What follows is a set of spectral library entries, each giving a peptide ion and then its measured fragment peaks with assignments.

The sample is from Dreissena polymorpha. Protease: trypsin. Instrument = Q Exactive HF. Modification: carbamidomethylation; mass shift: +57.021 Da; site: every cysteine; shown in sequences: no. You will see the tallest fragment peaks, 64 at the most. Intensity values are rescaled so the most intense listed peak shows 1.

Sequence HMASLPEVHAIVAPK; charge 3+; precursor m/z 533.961
111.075   0.025
120.081   0.068
127.086   0.102
129.102   0.153 y1-H2O
130.086   0.020 y1-NH3
136.076   0.072
138.066   0.021
141.102   0.408
147.112   0.080 y1
167.056   0.040
169.097   0.425
173.128   0.044
175.119   0.222
186.124   0.799
193.108   0.222
209.104   0.076
212.967   0.079
214.118   0.080
225.043   0.043
226.156   0.074 y2-H2O
227.103   0.061
237.136   0.026
239.096   0.077
241.111   0.044 a2
244.165   0.313 y2
269.106   0.219 b2
290.117   0.038 int(MAS)
299.061   0.041
315.201   0.056 y3
322.134   0.049 b3-H2O
322.189   0.040 int(HAI)
332.160   0.076
340.144   0.024 b3
368.229   0.094 y7(2+)
375.199   0.071
409.164   0.022 b4-H2O
421.257   0.047 int(VHAI)
427.218   0.164 int(SLPE)
451.229   0.026
492.293   0.067
501.747   0.153 b9(2+)
502.242   0.044
516.256   0.022
522.263   0.201
530.811   0.046 y10(2+)
537.263   0.227 b10(2+)
538.257   0.021
540.263   0.090 b5
550.266   0.024
593.804   0.062 b11(2+)
598.394   0.082 y6
643.340   0.041 b12(2+)
647.348   0.022 int(PEVHAI)
685.330   0.447
735.453   0.069 y7
756.365   0.375
766.355   0.101 b7
817.459   0.042
836.397   0.024
837.424   0.023 a8
853.419   1.000
865.426   0.088 b8
962.468   0.021
1060.617   0.043 y10
Posterior probability: 0.99